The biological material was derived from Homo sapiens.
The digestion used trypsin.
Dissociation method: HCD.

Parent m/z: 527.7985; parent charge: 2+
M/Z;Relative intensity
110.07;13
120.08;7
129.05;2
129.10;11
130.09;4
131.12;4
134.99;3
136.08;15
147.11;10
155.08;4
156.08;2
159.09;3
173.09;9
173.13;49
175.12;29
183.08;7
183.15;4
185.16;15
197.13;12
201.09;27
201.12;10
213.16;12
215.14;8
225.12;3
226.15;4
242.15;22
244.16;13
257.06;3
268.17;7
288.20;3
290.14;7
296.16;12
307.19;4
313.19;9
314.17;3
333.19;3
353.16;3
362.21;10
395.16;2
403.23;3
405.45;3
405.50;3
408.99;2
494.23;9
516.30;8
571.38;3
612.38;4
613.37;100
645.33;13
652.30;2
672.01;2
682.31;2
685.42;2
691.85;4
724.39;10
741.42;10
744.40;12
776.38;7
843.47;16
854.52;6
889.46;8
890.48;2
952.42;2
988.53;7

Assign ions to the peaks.
- 173.09: a2
- 175.12: y1
- 183.08: b2-H2O
- 201.09: b2
- 290.14: y2
- 296.16: b3-H2O
- 307.19: y5++
- 313.19: int. ALQ
- 314.17: b3
- 403.23: y3
- 613.37: y5
- 724.39: y6-NH3
- 741.42: y6
- 854.52: y7

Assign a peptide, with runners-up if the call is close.
EALQPLIN[+0.9840]R (prob. 99%)